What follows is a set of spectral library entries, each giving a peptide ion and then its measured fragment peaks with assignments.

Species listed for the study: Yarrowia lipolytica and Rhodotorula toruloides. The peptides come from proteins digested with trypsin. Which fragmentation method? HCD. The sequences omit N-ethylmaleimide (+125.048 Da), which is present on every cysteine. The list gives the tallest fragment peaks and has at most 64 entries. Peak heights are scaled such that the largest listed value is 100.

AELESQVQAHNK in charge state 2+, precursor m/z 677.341
120.933: 10
132.750: 7
148.205: 13
148.214: 26
148.226: 51
148.236: 12
154.993: 10
173.092: 24 "a2"
174.560: 10
178.315: 21
201.086: 63 "b2"
243.131: 18 "int(EL)"
261.155: 37 "y2"
314.171: 20 "b3"
322.461: 14
331.919: 12
398.216: 20 "y3"
469.249: 20 "y4"
511.754: 12 "y9-H2O^2+"
520.757: 15 "y9^2+"
531.228: 12
577.300: 73 "y10^2+"
597.309: 36 "y5"
659.321: 18
668.335: 19 "prec-H2O^2+"
696.369: 23 "y6"
824.444: 34 "y7"
911.470: 100 "y8"
1040.515: 62 "y9"
1093.539: 13 "b10"
1153.591: 26 "y10"
1174.850: 13
Confidence: 99%

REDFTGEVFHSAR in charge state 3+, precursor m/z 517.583
110.071: 20 "Imm-H"
120.080: 34 "Imm-F"
175.119: 13 "y1"
187.071: 7 "int(GE)"
197.128: 5
213.087: 2
215.139: 7
219.148: 2
225.098: 2 "int(HS)"
226.622: 5 "y4-H2O^2+"
235.627: 33 "y4^2+"
246.156: 7 "y2"
257.142: 2 "int(FH-CO)"
285.134: 7 "int(FH)"
288.118: 2 "int(TGE)"
300.156: 5 "y5-H2O^2+"
309.161: 27 "y5^2+"
316.147: 10 "b5-H2O^2+"
319.141: 3
328.114: 2
333.188: 36 "y3"
344.657: 6 "b6-H2O^2+"
345.141: 5
354.166: 3
358.696: 12 "y6^2+"
401.178: 17 "b3"
409.180: 3 "b7-H2O^2+"
416.261: 4
418.183: 4 "b7^2+"
451.729: 5 "y8^2+"
452.241: 3 "y4-H2O"
453.219: 4 "y4-NH3"
470.247: 61 "y4"
499.217: 3
500.202: 3
502.250: 3 "y9^2+"
511.580: 16 "prec-H2O^3+"
531.289: 6
548.246: 15 "b4"
575.783: 2 "y10^2+"
590.274: 3
600.286: 3 "y5-NH3"
609.781: 4 "b10^2+"
617.316: 69 "y5"
631.282: 3 "b5-H2O"
649.296: 11 "b5"
661.304: 3
662.325: 8
677.328: 3
688.811: 2 "b12^2+"
706.315: 34 "b6"
716.384: 21 "y6"
774.388: 3
791.369: 10
807.361: 12 "a7"
818.333: 3 "b7-NH3"
835.357: 100 "b7"
845.426: 5 "y7"
896.433: 3
902.447: 13 "y8"
906.431: 13 "a8"
934.427: 41 "b8"
1053.499: 10 "a9"
1081.492: 23 "b9"
Confidence: 99%

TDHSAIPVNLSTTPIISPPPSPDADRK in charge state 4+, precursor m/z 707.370
211.142: 9 "int(IP)"
311.172: 9 "int(PVN)"
341.218: 11
359.173: 12
361.676: 12 "b7^2+"
408.176: 9
411.259: 8 "int(PIIS)"
458.241: 9
459.243: 13
462.222: 9
468.233: 15 "b9^2+"
490.212: 12
491.214: 27
491.751: 13 "y9^2+"
497.270: 17 "y14^3+"
507.245: 16
509.225: 13
512.209: 10 "b5"
524.774: 13 "b10^2+"
531.295: 9
532.295: 10
540.278: 48 "y10^2+"
542.281: 11
557.314: 10
558.313: 11
560.293: 9
561.292: 11
562.282: 9
563.272: 12
576.321: 18
580.300: 16
583.794: 11 "y11^2+"
589.280: 16
590.283: 100
601.322: 8
606.316: 11
607.289: 18
608.294: 78
625.294: 40 "b6"
631.363: 12
640.340: 10 "y12^2+"
644.329: 9
660.334: 12 "b13-H2O^2+"
661.357: 13
662.340: 17
679.365: 20
689.351: 95
701.356: 8 "y6"
745.405: 82 "y14^2+"
795.925: 16 "y15^2+"
821.413: 11 "b8"
846.453: 10 "y16^2+"
885.444: 14 "y8"
889.967: 40 "y17^2+"
935.458: 24 "b9"
946.503: 8 "y18^2+"
960.500: 18
982.499: 16 "y9"
1003.531: 18 "y19^2+"
1063.536: 10
1064.536: 14
1073.584: 13
1079.546: 38 "y10"
1166.578: 17 "y11"
Confidence: 99%

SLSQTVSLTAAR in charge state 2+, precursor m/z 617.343
136.075: 16
173.127: 63 "a2"
175.118: 8 "y1"
178.319: 8
183.112: 4 "b2-H2O"
201.122: 50 "b2"
212.102: 3 "int(QT-H2O)"
216.097: 26 "int(SQ)"
229.117: 3
230.115: 3 "int(QT)"
246.156: 4 "y2"
270.144: 5 "b3-H2O"
287.172: 5
288.154: 9 "b3"
299.134: 10 "int(SQT-H2O)"
300.118: 4
305.179: 3
317.144: 9 "int(SQT)"
317.192: 10 "y3"
361.183: 5
371.192: 4
381.176: 4
383.228: 3
398.203: 13 "b4-H2O"
400.734: 6 "y8-H2O^2+"
416.212: 6 "b4"
418.239: 21 "y4"
464.763: 11 "y9-H2O^2+"
465.612: 2
470.262: 4
473.769: 4 "y9^2+"
481.240: 5
499.257: 8
499.767: 10
508.279: 32 "y10-H2O^2+"
508.773: 6 "y10-NH3^2+"
517.269: 11
524.246: 4
525.247: 4
531.324: 20 "y5"
559.330: 3
580.307: 5
598.316: 5 "b6-H2O"
599.328: 5
599.824: 8
608.338: 15 "prec-H2O^2+"
638.332: 4
699.405: 4 "y7-H2O"
717.424: 71 "y7"
753.365: 5
754.364: 6
800.459: 5 "y8-H2O"
818.472: 100 "y8"
839.395: 5
840.393: 7
841.394: 11
928.518: 3 "y9-H2O"
929.502: 6 "y9-NH3"
946.527: 24 "y9"
1003.449: 6
1004.456: 18
1015.554: 11 "y10-H2O"
1016.539: 7 "y10-NH3"
1033.561: 69 "y10"
Confidence: 99%